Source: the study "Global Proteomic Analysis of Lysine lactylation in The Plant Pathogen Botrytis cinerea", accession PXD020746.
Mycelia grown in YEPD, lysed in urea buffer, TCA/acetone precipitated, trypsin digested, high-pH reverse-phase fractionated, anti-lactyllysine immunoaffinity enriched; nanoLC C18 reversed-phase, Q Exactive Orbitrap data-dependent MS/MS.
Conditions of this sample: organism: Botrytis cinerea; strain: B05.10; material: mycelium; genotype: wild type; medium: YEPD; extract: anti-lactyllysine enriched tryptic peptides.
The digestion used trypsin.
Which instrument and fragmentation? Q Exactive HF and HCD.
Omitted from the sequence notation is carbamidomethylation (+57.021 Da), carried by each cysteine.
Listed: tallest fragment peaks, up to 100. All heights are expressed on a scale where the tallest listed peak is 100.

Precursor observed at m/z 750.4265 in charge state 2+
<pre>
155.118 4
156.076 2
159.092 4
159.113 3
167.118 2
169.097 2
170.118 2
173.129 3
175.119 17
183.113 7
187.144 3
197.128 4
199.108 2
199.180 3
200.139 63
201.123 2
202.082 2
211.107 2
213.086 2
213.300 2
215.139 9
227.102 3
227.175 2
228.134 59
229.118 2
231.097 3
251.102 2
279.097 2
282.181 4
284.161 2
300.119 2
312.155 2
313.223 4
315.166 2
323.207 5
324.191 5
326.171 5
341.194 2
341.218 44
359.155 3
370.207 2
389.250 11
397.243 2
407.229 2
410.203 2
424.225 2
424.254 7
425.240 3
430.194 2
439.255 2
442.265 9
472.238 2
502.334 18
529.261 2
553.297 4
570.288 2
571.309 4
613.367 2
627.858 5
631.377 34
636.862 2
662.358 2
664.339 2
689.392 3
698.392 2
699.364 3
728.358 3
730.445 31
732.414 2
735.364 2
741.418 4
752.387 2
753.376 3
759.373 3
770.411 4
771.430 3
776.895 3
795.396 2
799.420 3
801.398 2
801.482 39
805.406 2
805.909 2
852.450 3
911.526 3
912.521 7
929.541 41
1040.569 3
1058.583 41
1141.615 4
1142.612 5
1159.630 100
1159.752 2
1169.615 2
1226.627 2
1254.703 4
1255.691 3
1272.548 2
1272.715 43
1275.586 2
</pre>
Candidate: NLLTEQAVELK(+86.04)R
Confidence in the match: 0.90
Other contenders: none found
Observed mass: 1498.838 Da
Identified fragments:
1159.630,y9
200.139,a2
228.134,b2
341.218,b3
1272.715,y10
1058.583,y8
929.541,y7
801.482,y6
631.377,y4
730.445,y5
502.334,y3
175.119,y1
389.250,y2
215.139,LT internal
442.265,b4
424.254,b4-H2O
912.521,y7-NH3
323.207,b3-H2O
324.191,b3-NH3
1142.612,y9-NH3
627.858,y10-H2O^2
197.128,LT-H2O internal
770.411,b7
741.418,precursor-H2O^2
553.297,b5-H2O
313.223,a3
571.309,b5
1254.703,y10-H2O
1141.615,y9-H2O
1255.691,y10-NH3
187.144,LT-CO internal
359.155,TEQ internal
425.240,b4-NH3
1040.569,y8-H2O
753.376,b7-NH3
911.526,y7-H2O
699.364,b6
852.450,b8-NH3
199.180,LL-CO internal
231.097,TE internal
201.123,VE-CO internal
430.194,TEQA internal
636.862,y10^2
472.238,LTEQ internal
211.107,b2-NH3
213.086,TE-H2O internal
227.175,LL internal
752.387,b7-H2O
229.118,VE internal
613.367,y4-H2O